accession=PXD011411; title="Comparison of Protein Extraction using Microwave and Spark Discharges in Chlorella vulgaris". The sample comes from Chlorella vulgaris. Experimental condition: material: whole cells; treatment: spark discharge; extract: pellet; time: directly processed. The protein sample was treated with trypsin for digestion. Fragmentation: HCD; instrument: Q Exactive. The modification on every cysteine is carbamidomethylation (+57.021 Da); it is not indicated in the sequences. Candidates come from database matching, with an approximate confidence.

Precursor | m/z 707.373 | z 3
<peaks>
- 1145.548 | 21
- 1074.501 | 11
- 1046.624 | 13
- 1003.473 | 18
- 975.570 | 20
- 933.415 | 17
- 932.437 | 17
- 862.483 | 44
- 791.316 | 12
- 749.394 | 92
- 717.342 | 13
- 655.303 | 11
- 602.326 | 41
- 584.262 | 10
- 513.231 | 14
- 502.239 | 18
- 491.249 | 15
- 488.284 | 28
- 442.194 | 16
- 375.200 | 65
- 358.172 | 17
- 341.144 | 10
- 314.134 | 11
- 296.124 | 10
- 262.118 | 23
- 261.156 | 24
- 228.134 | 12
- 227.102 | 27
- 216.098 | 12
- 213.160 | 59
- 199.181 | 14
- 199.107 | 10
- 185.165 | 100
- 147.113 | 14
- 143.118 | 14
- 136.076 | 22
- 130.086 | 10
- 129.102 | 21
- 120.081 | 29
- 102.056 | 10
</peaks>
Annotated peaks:
147.113 → y1 +K
261.156 → y2 +N
375.200 → y3 +N
488.284 → y4 +I
602.326 → y5 +N
749.394 → y6 +F
862.483 → y7 +I
975.570 → y8 +L
213.160 → b2 +LV
491.249 → b4 +YD
717.342 → b6 +PE
932.437 → b8 +SQ
1003.473 → b9 +A
1074.501 → b10 +A
1145.548 → b11 +A
129.102 → y1-18
130.086 → y1-17
358.172 → y3-17
185.165 → a2
199.107 → int. PE-28
216.098 → int. SQ
227.102 → int. PE
228.134 → int. NI
262.118 → int. FN
296.124 → int. PES-18
314.134 → int. PES
442.194 → int. PESQ
513.231 → int. PESQA
102.056 → Imm-E
120.081 → Imm-F
136.076 → Imm-Y
Possible peptides: {"LVYDPESQAAALIFNINNK": "very high, 99%"}
Intensity explained: 88%
Backbone bonds with an ion: 14 of 18
Neutral mass: 2119.097 Da